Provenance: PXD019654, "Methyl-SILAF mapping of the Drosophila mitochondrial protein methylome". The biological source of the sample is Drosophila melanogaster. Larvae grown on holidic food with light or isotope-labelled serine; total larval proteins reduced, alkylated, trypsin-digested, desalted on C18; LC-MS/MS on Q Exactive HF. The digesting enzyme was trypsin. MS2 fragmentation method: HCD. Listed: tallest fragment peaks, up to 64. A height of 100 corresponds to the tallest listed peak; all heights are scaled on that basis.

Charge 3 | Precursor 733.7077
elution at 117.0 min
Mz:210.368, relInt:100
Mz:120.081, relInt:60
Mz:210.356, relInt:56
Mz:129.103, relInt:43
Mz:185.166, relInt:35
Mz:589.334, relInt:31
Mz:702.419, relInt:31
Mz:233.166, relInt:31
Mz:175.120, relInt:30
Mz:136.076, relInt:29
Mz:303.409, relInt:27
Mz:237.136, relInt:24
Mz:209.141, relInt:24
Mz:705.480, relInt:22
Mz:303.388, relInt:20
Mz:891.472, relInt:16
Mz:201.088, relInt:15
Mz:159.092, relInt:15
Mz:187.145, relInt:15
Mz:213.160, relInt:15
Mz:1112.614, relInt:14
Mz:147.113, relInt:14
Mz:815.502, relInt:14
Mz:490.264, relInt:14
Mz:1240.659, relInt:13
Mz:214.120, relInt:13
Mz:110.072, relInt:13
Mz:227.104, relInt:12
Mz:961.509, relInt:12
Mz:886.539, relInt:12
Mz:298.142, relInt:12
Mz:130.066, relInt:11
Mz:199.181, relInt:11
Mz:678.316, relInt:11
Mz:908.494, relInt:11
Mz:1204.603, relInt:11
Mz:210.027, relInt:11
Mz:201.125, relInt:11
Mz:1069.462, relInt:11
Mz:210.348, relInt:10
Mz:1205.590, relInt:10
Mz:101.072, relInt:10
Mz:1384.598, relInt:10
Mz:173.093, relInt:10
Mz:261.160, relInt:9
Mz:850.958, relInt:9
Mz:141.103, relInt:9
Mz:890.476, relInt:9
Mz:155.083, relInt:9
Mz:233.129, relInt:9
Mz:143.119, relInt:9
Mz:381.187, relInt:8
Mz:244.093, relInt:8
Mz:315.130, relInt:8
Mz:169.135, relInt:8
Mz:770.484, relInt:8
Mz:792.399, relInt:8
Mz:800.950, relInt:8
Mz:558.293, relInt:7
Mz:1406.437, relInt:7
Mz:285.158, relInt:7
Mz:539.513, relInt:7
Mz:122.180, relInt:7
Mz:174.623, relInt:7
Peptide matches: {"YPADIHTDSSPEALIVESVR": 0.90}
Chemical formula: C96H151N25O34
Error: +7.2 ppm
Explained intensity: 19%
Bonds covered: 6 of 19
From protein: GTPase Era, mitochondrial (Dmel\CG7488, Q9VG07)
Species: Drosophila melanogaster
Measured neutral mass: 2198.101 Da
Fragment annotation:
Mz:210.368, relInt:100, assignment:?
Mz:120.081, relInt:60, assignment:?
Mz:210.356, relInt:56, assignment:?
Mz:129.103, relInt:43, assignment:?
Mz:185.166, relInt:35, assignment:?
Mz:589.334, relInt:31, assignment:y5
Mz:702.419, relInt:31, assignment:y6
Mz:233.166, relInt:31, assignment:?
Mz:175.120, relInt:30, assignment:y1
Mz:136.076, relInt:29, assignment:imm(Y)
Mz:303.409, relInt:27, assignment:?
Mz:237.136, relInt:24, assignment:?
Mz:209.141, relInt:24, assignment:?
Mz:705.480, relInt:22, assignment:?
Mz:303.388, relInt:20, assignment:?
Mz:891.472, relInt:16, assignment:?
Mz:201.088, relInt:15, assignment:?
Mz:159.092, relInt:15, assignment:?
Mz:187.145, relInt:15, assignment:?
Mz:213.160, relInt:15, assignment:?
Mz:1112.614, relInt:14, assignment:?
Mz:147.113, relInt:14, assignment:?
Mz:815.502, relInt:14, assignment:y7
Mz:490.264, relInt:14, assignment:y4
Mz:1240.659, relInt:13, assignment:?
Mz:214.120, relInt:13, assignment:?
Mz:110.072, relInt:13, assignment:imm(H)
Mz:227.104, relInt:12, assignment:?
Mz:961.509, relInt:12, assignment:?
Mz:886.539, relInt:12, assignment:y8
Mz:298.142, relInt:12, assignment:?
Mz:130.066, relInt:11, assignment:?
Mz:199.181, relInt:11, assignment:?
Mz:678.316, relInt:11, assignment:?
Mz:908.494, relInt:11, assignment:?
Mz:1204.603, relInt:11, assignment:?
Mz:210.027, relInt:11, assignment:?
Mz:201.125, relInt:11, assignment:?
Mz:1069.462, relInt:11, assignment:b10-H2O
Mz:210.348, relInt:10, assignment:?
Mz:1205.590, relInt:10, assignment:?
Mz:101.072, relInt:10, assignment:?
Mz:1384.598, relInt:10, assignment:b13
Mz:173.093, relInt:10, assignment:?
Mz:261.160, relInt:9, assignment:?
Mz:850.958, relInt:9, assignment:?
Mz:141.103, relInt:9, assignment:?
Mz:890.476, relInt:9, assignment:?
Mz:155.083, relInt:9, assignment:?
Mz:233.129, relInt:9, assignment:a2
Mz:143.119, relInt:9, assignment:?
Mz:381.187, relInt:8, assignment:?
Mz:244.093, relInt:8, assignment:?
Mz:315.130, relInt:8, assignment:?
Mz:169.135, relInt:8, assignment:?
Mz:770.484, relInt:8, assignment:?
Mz:792.399, relInt:8, assignment:?
Mz:800.950, relInt:8, assignment:?
Mz:558.293, relInt:7, assignment:?
Mz:1406.437, relInt:7, assignment:?
Mz:285.158, relInt:7, assignment:?
Mz:539.513, relInt:7, assignment:?
Mz:122.180, relInt:7, assignment:?
Mz:174.623, relInt:7, assignment:?